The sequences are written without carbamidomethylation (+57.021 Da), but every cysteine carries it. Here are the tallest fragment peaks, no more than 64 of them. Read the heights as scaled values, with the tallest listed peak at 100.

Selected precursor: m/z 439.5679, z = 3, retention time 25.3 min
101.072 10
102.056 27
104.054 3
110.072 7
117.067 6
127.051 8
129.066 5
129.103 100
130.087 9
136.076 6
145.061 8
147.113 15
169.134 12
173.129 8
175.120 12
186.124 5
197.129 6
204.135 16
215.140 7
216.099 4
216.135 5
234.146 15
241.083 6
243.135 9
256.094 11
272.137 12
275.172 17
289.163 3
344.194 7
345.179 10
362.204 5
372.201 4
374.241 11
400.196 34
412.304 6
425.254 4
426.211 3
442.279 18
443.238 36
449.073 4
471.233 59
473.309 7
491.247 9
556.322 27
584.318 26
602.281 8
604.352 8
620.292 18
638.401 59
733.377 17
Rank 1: RDQALLEEQSK
P(correct): 0.99
Other candidates: none close
Mods: none; Formula: C54H93N17O21; Precursor error: +6.6 ppm; Bonds covered: 9 of 10; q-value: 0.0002; Protein: F-actin cross-linking protein (ACTN4, A0A3Q2GVL2); Position in protein: 633-643; Taxon: Equus caballus; Observed mass: 1315.682 Da; Order taken from the database: R1-D2
Assignments: [(147.113, "y1"), (234.146, "y2"), (362.204, "y3"), (491.247, "y4"), (620.292, "y5"), (733.377, "y6"), (272.137, "b2"), (400.196, "b3"), (471.233, "b4"), (584.318, "b5"), (129.103, "y1-H2O"), (130.087, "y1-NH3"), (216.135, "y2-H2O"), (344.194, "y3-H2O"), (345.179, "y3-NH3"), (602.281, "y5-H2O"), (372.201, "a3"), (443.238, "a4"), (556.322, "a5"), (101.072, "immonium Q"), (102.056, "immonium E")]
Probable second peptide in the scan: GSEMVVAGK (2+), giving b2 145.061, y2 204.135, y3 275.172, y4 374.241, y5 473.309, y6 604.352

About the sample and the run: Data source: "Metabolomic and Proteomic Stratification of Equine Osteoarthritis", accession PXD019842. The sample analysed here came from Equus caballus. Synovial fluid treated with hyaluronidase and filtered; native or ProteoMiner-depleted; trypsin (plus Lys-C for depleted) digestion; nanoLC Q Exactive, 60, 90 or 120 min gradients. Experimental condition: material: synovial fluid; extract: ProteoMiner depleted. Enzyme used for proteolysis: trypsin. What were the spectra measured on? Q Exactive.